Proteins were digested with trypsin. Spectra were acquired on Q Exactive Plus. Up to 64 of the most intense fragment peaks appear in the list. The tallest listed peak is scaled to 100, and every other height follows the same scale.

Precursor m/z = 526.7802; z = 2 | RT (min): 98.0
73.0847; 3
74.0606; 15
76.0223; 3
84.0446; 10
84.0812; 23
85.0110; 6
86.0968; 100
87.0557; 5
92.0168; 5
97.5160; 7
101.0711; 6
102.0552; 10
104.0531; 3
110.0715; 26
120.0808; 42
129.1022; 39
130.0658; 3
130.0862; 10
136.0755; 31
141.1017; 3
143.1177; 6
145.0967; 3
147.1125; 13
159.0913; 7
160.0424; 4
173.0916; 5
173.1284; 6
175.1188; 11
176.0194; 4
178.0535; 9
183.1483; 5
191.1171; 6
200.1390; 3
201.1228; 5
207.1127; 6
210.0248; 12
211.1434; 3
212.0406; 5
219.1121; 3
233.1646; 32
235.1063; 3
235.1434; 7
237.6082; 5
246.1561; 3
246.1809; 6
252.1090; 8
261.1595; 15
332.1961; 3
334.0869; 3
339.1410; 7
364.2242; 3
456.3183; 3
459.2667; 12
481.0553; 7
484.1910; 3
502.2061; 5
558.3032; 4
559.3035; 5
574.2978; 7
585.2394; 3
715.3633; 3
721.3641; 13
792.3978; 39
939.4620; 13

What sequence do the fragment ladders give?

The precursor at m/z 526.7802, charge 2+, has a neutral mass of 1051.546 Da.

Reading from the C-terminal end, the y series starts at water plus a proton (19.018):
y1 175.1188: +156.1010 = R
y2 246.1561: +71.0373 = A
y4 459.2667: +213.1106 = maybe G + R, or N + V; order not shown
y5 574.2978: +115.0311 = D
y6 721.3641: +147.0663 = F
y7 792.3978: +71.0337 = A
y8 939.4620: +147.0642 = F
Between the last y ion and the whole peptide (MH+): 113.09 = L/I

Beginning at a proton (1.007), read the b ions from the N-terminus:
b2 261.1595: +260.1522 = maybe F + L/I; order not shown
b3 332.1961: +71.0366 = A

Reading, N- to C-terminus: LFAFD[213.1106 Da]AR (unresolved stretches are given as masses). Each L may be isoleucine.

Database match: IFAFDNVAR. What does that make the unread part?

NV accounts for the 213.1106 gap (calc. 213.111).
Whole peptide: calculated 1051.545 Da, measured 1051.546.

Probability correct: 99%
Assigned peaks: 175.1188 is y1, 246.1561 is y2, 459.2667 is y4, 574.2978 is y5, 721.3641 is y6, 792.3978 is y7, 939.4620 is y8, 261.1595 is b2, 332.1961 is b3, 233.1646 is a2, 191.1171 is int FA-CO, 219.1121 is int FA, 86.0968 is imm(L/I), 87.0557 is imm(N), 120.0808 is imm(F)